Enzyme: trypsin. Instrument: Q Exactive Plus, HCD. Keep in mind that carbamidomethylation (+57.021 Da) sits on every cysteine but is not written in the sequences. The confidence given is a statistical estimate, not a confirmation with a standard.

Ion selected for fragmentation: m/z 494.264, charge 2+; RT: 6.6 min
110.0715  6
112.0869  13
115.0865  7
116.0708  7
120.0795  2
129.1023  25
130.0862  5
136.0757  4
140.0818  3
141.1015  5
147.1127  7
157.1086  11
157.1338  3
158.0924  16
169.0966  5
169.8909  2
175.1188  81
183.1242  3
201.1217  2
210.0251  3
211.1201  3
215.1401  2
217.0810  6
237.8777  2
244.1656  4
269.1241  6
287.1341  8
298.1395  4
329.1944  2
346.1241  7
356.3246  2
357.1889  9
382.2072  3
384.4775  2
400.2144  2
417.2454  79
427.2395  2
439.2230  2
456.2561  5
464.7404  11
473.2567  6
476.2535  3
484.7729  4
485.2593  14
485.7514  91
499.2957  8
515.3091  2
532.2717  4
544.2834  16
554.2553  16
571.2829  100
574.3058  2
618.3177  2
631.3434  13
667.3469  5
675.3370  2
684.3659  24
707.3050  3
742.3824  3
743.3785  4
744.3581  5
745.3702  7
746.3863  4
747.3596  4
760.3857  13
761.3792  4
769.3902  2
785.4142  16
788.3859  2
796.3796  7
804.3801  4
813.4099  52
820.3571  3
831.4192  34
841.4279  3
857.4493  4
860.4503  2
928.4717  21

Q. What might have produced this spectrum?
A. RAEVDLER (99%)

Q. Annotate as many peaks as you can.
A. 112.09: immonium R-NH3; 157.11: y1-H2O; 158.09: y1-NH3; 175.12: y1; 211.12: b2-NH3; 287.13: y2-NH3; 329.19: a3; 357.19: b3; 400.21: y3-NH3; 417.25: y3; 456.26: b4; 485.26: precursor-H2O^2; 485.75: precursor-NH3^2; 532.27: y4; 554.26: b5-NH3; 571.28: b5; 631.34: y5; 667.35: b6-NH3; 684.37: b6; 760.39: y6; 785.41: a7; 796.38: b7-NH3; 813.41: b7; 831.42: y7

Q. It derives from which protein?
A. GMP reductase 1 (GMPR, P36959), residues 27 to 34 (not unique: other genes encoding it, 1).

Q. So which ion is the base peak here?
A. The peak at m/z 571.2829 is assigned to b5, which represents the first 5 residues (RAEVD), charge 1+.

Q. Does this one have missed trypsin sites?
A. Missed sites: 1, after R1.

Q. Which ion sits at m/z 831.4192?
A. m/z 831.4192 is labelled y7, which refers to the last 7 residues (AEVDLER), charge 1+.